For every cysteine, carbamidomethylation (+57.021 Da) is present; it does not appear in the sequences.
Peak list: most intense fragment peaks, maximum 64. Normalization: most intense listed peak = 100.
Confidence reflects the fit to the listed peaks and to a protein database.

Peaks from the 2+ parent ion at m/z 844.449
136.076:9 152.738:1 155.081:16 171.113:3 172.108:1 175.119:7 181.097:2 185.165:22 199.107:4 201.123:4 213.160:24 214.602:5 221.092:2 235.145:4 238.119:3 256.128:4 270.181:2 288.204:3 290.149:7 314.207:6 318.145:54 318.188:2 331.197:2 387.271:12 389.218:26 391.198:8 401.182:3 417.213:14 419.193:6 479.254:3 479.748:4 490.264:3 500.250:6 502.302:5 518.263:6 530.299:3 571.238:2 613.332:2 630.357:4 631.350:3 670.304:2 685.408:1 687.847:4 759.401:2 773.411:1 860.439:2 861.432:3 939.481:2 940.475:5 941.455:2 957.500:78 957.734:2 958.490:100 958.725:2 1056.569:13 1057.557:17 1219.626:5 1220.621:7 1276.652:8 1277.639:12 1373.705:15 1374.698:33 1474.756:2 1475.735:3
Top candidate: not identified
Precursor neutral mass: 1686.883 Da

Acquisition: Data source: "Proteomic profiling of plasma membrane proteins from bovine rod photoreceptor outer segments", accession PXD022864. Organisms in this study: Bos taurus and Mus musculus. Recorded for this sample: material: retina serial section; section number: 3. Cleavage enzyme: trypsin. The peptide ions were fragmented by HCD; the mass spectrometer was Q Exactive HF.